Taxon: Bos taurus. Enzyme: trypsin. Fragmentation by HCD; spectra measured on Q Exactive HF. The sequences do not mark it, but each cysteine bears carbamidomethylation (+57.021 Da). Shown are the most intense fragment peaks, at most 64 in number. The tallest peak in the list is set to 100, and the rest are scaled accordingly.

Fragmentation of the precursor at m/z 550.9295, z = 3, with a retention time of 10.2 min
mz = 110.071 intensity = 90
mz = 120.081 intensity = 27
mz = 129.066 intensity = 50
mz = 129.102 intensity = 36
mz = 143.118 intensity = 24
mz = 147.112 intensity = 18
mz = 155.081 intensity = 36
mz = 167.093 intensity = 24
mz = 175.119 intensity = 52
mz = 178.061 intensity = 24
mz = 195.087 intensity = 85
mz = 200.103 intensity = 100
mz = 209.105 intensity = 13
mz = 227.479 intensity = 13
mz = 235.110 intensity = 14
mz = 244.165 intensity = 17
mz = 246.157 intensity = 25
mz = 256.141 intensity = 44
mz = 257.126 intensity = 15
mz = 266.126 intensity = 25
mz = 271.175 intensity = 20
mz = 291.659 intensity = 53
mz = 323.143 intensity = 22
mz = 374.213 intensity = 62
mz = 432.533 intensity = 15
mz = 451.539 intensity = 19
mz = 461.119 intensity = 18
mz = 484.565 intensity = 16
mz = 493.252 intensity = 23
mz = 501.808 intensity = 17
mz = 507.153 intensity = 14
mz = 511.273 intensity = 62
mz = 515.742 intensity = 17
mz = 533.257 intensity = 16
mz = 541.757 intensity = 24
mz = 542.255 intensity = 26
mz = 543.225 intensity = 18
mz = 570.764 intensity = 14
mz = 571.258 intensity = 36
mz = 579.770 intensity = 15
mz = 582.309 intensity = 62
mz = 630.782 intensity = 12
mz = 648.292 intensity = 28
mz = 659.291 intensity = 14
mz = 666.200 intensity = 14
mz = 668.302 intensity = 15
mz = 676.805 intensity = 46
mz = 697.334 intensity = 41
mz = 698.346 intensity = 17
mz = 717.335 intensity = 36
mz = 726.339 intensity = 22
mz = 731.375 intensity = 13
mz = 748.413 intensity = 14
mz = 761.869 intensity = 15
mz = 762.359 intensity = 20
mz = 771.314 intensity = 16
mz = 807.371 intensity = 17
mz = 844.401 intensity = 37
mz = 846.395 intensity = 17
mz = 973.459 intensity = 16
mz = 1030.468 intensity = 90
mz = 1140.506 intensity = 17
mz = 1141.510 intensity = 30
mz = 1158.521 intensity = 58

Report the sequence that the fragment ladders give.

Precursor m/z 550.9295 at 3+ works out to 1649.767 Da neutral mass.

y ions in order from the C-terminus, measured from water plus a proton (19.018):
y1 175.119: +156.101 = R
y2 246.157: +71.038 = A
y3 374.213: +128.056 = Q
y4 511.273: +137.060 = H
y5 582.309: +71.036 = A
y6 697.334: +115.025 = D
y7 844.401: +147.067 = F
y8 973.459: +129.058 = E
y9 1030.468: +57.009 = G
y10 1158.521: +128.053 = Q
How far from the last y ion to MH+? 492.25 = an unread stretch

We read the b series from the N-terminus, starting from a proton (1.007):
b? 129.066: +128.059 = a gap that may be Q, or A + G (this step gives no order)
b? 200.103: +71.037 = A
b? 493.252: +293.149 = a gap that may be H + R (this step gives no order)
b? 807.371: +314.119 = a gap that may be Q + W (this step gives no order)
b? 1140.506: +333.135 = a gap that may be F + W (this step gives no order)

Sequence with mass gaps: {128.059}A{293.149}QGEFDAHQAR.

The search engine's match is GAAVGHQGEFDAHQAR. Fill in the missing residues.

- GA: calculated 128.059, observed 128.059
- VGH: calculated 293.149, observed 293.149
Peptide mass: 1649.766 Da (calculated).

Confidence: near certain
Explained peaks: y(1) +R = 175.119; y(2) +A = 246.157; y(3) +Q = 374.213; y(4) +H = 511.273; y(4)++ = 256.141; y(5) +A = 582.309; y(5)++ = 291.659; y(6) +D = 697.334; y(7) +F = 844.401; y(8) +E = 973.459; y(9) +G = 1030.468; y(9)++ = 515.742; y(10) +Q = 1158.521; y(10)++ = 579.770; y(11)++ +H = 648.292; y(12)++ +G = 676.805; y(13)++ +V = 726.339; y(13)+++ = 484.565; y(14)++ +A = 761.869; b(2) +GA = 129.066; b(3) +A = 200.103; b(6) +VGH = 493.252; b(9) +QGE = 807.371; b(12) +FDA = 1140.506; b(12)++ = 570.764; y(10)-NH3 = 1141.510; y(10)-NH3++ = 571.258; y(12)-NH3++ = 668.302; y(13)-H2O++ = 717.335; b(13)-NH3++ = 630.782; int(GH-CO) = 167.093; int(GH) = 195.087; int(AH) = 209.105; int(HQ) = 266.126; int(GHQ) = 323.143; immonium H = 110.071; immonium F = 120.081